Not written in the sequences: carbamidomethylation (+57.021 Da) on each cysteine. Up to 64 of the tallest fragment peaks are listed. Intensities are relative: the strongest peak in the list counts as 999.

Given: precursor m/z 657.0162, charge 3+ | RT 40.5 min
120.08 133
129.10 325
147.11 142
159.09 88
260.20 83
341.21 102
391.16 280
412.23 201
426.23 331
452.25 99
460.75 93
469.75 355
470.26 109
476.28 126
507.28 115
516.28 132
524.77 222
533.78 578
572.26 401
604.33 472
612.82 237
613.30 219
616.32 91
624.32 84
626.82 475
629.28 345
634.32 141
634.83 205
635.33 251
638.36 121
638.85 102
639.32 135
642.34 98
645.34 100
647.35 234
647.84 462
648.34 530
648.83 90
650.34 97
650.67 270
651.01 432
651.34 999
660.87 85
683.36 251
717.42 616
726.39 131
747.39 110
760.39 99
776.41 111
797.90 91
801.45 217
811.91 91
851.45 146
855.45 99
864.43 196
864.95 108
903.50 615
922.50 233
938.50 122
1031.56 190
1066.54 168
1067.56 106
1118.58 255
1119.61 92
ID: IKHACQLSQWLQESLK
How sure: confident, 99%
Elemental formula: C87H141N25O25S
Monoisotopic mass: 1968.0251 Da
Share of listed intensity explained: 56%
Bonds covered: 11 of 15
Labelled peaks: y_1-H2O = 129.10, y_1 = 147.11, Imm-W = 159.09, y_2 = 260.20, b_7(2+) = 426.23, y_7(2+) = 452.25, b_8-H2O(2+) = 460.75, b_8(2+) = 469.75, y_4 = 476.28, y_8-H2O(2+) = 507.28, y_8(2+) = 516.28, b_9-H2O(2+) = 524.77, b_9(2+) = 533.78, y_5 = 604.33, b_10(2+) = 626.82, precursor-H2O(3+) = 651.01, precursor-NH3(3+) = 651.34, b_11(2+) = 683.36, y_6 = 717.42, b_12(2+) = 747.39, y_12(2+) = 760.39, b_13(2+) = 811.91, b_7 = 851.45, y_14(2+) = 864.43, y_7 = 903.50, b_8 = 938.50, y_8 = 1031.56, b_9 = 1066.54, y_9 = 1118.58

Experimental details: The sample: run type: standard. Fragmentation: HCD. These are synthetic peptides, not a digest.